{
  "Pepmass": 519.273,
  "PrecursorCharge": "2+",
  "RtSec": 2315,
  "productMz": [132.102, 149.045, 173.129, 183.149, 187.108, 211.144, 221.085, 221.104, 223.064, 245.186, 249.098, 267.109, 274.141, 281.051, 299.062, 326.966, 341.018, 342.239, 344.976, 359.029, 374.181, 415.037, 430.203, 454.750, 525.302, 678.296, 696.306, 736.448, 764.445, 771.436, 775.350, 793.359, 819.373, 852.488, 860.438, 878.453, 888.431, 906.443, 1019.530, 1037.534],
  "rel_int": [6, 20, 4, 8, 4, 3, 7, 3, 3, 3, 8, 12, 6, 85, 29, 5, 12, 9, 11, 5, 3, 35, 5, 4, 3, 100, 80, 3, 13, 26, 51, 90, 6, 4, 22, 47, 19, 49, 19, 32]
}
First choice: EHARSDPLL, 99%
Formula: C44H72N14O15; Backbone bonds with an ion: 5 of 8; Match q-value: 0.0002; Order taken from the database: A3-D6
Matched peaks: y1 (132.102) | y2 (245.186) | y3 (342.239) | y7 (771.436) | y8^2 (454.750) | b2 (267.109) | b6 (696.306) | b7 (793.359) | b8 (906.443) | b2-H2O (249.098) | b6-H2O (678.296) | b7-H2O (775.350) | b8-H2O (888.431) | a8 (878.453) | prec (1037.534) | int PL-CO (183.149) | int PL (211.144) | int ARSD (430.203)

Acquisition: Organism(s): Homo sapiens. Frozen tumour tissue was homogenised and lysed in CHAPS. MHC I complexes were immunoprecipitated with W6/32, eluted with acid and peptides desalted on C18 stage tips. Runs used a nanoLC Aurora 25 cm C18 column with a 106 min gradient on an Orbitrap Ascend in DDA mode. The sample: material: primary tumor tissue (colon); clinical group: colorectal adenocarcinoma; extract: HLA class I peptides (W6/32 immunoprecipitation). Peptides analyzed as is, no protease digest. Analysis was carried out on Orbitrap Ascend.